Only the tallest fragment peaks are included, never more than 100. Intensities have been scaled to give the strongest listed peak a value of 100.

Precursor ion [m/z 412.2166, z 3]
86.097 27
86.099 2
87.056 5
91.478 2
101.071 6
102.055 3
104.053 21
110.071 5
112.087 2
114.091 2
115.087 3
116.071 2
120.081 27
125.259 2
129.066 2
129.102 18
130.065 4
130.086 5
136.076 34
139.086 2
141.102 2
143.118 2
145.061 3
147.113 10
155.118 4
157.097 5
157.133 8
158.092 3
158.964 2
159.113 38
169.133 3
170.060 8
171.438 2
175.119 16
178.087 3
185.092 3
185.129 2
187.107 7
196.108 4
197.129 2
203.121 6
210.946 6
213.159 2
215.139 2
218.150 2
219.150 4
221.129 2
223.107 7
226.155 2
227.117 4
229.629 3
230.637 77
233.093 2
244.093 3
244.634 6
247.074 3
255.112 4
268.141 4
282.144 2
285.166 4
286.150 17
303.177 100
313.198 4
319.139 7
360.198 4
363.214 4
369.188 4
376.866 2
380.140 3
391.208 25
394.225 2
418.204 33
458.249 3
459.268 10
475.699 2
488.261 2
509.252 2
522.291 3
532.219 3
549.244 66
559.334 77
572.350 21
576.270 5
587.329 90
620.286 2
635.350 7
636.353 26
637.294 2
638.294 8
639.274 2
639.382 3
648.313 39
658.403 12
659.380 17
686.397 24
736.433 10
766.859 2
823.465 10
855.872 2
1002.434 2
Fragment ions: 175.119 -> y1 | 303.177 -> y2 | 418.204 -> y3 | 549.244 -> y4 | 648.313 -> y5 | 391.208 -> b3 | 196.108 -> b3++ | 488.261 -> b4 | 244.634 -> b4++ | 587.329 -> b5 | 686.397 -> b6 | 158.092 -> y1-NH3 | 286.150 -> y2-NH3 | 532.219 -> y4-NH3 | 285.166 -> b5-H2O++ | 363.214 -> a3 | 559.334 -> a5 | 658.403 -> a6 | 157.097 -> internal SP-CO | 169.133 -> internal PV-CO | 185.092 -> internal SP | 197.129 -> internal PV | 244.093 -> internal DQ | 247.074 -> internal MD | 101.071 -> Imm-Q | 104.053 -> Imm-M | 112.087 -> Imm-R-NH3 | 120.081 -> Imm-F
Assignment: FRSPVVMDQR 99%
Calculated mass: 1233.6288 Da
Precursor error: -0.7 ppm
Explained intensity: 54%
Bond coverage: 7 of 9
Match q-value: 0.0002
Order not shown by the fragments: F1-S3

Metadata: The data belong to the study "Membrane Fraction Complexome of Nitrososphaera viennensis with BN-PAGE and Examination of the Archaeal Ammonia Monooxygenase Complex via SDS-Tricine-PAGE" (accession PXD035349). The material is from Nitrososphaera viennensis EN76. The sample was digested using trypsin. Spectrometer: Q Exactive HF. Fragment m/z values are singly charged equivalents where a charge could be assigned, and as recorded otherwise.